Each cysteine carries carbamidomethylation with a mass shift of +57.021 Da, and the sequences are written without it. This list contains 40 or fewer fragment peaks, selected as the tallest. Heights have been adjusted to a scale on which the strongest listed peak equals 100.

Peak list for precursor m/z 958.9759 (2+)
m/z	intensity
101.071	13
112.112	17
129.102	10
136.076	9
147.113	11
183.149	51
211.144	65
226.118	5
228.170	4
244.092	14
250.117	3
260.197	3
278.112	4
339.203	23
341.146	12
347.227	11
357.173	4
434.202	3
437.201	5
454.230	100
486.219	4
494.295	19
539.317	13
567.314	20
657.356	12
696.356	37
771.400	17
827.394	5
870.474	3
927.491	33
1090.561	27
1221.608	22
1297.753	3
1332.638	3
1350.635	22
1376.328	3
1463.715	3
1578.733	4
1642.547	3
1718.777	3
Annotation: 147.113 [y1 +K]; 260.197 [y2 +I]; 347.227 [y3 +S]; 494.295 [y4 +F]; 657.356 [y5 +Y]; 771.400 [y6 +N]; 870.474 [y7 +V]; 927.491 [y8 +G]; 1090.561 [y9 +Y]; 1221.608 [y10 +M]; 1350.635 [y11 +E]; 1463.715 [y12 +L]; 1578.733 [y13 +D]; 211.144 [b2 +(+26)-IA]; 339.203 [b3 +Q]; 454.230 [b4 +D]; 567.314 [b5 +L]; 696.356 [b6 +E]; 827.394 [b7 +M]; 129.102 [y1-H2O]; 1332.638 [y11-H2O]; 437.201 [b4-NH3]; 112.112 [a1]; 183.149 [a2]; 539.317 [a5]; 244.092 [internal QD]; 250.117 [internal NY-CO]; 278.112 [internal NY]; 357.173 [internal QDL]; 434.202 [internal YGVN]; 486.219 [internal QDLE]; 101.071 [imm Q]; 136.076 [imm Y]
Putative IDs:
1. (+26)-IAQDLEMYGVNYFSIK [90%]
Calculated monoisotopic mass: 1915.9390 Da
Mass error: -0.9 ppm
Matched intensity: 95%
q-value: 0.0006
Protein: Moesin (MSN, P26038)
Observed mass: 1915.937 Da
Residues whose order the peaks leave open: I1-A2

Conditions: The sample originates from Homo sapiens. Sample conditions: run type: fraction series; material: kidney cortex biopsy, pooled; fraction: gel slice 10. The digest was prepared with trypsin. The experiment used Q Exactive HF as its mass spectrometer.